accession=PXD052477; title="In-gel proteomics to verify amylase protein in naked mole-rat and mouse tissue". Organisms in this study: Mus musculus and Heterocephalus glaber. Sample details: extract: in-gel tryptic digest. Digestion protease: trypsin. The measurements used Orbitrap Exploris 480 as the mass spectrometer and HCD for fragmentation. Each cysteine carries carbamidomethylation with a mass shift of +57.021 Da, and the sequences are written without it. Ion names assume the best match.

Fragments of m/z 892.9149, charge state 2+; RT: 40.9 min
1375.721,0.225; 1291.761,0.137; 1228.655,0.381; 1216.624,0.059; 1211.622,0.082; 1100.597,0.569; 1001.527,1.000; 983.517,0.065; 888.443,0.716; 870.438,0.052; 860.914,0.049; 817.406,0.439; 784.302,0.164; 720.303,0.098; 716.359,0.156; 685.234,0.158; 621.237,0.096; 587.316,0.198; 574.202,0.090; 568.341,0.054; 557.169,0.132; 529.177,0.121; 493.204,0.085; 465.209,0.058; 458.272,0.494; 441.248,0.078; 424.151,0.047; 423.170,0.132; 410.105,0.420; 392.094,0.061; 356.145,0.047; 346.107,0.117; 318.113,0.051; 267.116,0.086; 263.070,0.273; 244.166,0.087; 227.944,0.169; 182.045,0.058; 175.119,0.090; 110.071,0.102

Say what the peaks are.
y1 +R (175.119), y4 +PSV (458.272), y5 +E (587.316), y6 +E (716.359), y7 +T (817.406), y8 +A (888.443), y9 +L (1001.527), y10 +V (1100.597), y11 +Q (1228.655), y12 +F (1375.721), b2 +DM(ox) (263.070), b3 +M(ox) (410.105), b4 +F (557.169), b5 +Q (685.234), b6 +V (784.302), y4-NH3 (441.248), y8-H2O (870.438), y9-H2O (983.517), y11-NH3 (1211.622), b3-CH4SO (346.107), b3-H2O (392.094), b5-CH4SO (621.237), b6-CH4SO (720.303), a4 (529.177), prec-CH4SO 2+ (860.914), internal-EEP (356.145), internal-M(ox)FQ (423.170)

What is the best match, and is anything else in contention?
DM(ox)M(ox)FQVLATEEPSVR - confident

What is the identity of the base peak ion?
That's y9 at m/z 1001.527, in other words the last 9 residues (LATEEPSVR), charge 1+.

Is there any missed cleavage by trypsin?
Zero.

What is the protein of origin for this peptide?
Sepiapterin reductase (Spr, A0AAX6PEA7, Heterocephalus glaber), residues 179 to 193; the same sequence is also encoded elsewhere (other genes: 1).